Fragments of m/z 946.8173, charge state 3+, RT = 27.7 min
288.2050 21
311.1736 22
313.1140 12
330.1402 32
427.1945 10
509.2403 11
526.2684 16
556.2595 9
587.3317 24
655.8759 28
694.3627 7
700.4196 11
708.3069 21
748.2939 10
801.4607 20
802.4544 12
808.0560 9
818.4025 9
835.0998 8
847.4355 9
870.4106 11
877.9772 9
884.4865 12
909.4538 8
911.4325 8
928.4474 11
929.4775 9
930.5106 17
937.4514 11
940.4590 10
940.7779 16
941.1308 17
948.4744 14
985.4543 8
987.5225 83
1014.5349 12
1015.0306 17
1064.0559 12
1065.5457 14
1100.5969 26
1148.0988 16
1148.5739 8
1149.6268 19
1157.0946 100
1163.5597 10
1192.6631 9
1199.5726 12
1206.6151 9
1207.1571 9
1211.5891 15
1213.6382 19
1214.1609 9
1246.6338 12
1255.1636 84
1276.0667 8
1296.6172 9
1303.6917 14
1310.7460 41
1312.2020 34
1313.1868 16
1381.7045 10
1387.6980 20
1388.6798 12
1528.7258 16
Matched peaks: y2 (288.21); y5 (587.33); y6 (700.42); y7 (801.46); y8 (930.51); y9 (987.52); y10 (1100.60); y12 (1310.75); y12++ (655.88); y22++ (1157.09); y23++ (1206.62); y24++ (1255.16); y25++ (1312.20); b3 (330.14); b4 (427.19); b5 (526.27); b15 (1528.73); y22-H2O++ (1148.10); y22-NH3++ (1148.57); y24-NH3++ (1246.63); b3-NH3 (313.11); b5-NH3 (509.24); precursor-NH3+++ (941.13); internal NPV (311.17)
Suggested sequence: SQNPVPSYAHGTSTTPLLGETIGQNLR 90%
Modified residues: none
Elemental formula: C122H196N36O42
Error: -0.3 ppm
Share of listed intensity explained: 59%
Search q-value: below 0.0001
From protein: AMP-binding enzyme (MXAN_1573, Q1DBZ8)
Position in protein: 5-31
Measured neutral mass: 2837.430 Da

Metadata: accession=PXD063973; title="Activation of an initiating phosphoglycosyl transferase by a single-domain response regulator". The sample derives from Myxococcus xanthus DK 1622. Conditions of this sample: strain: DK1622 background; material: cells. Proteolytic enzyme: trypsin. Acquisition: HCD on Orbitrap Exploris 480.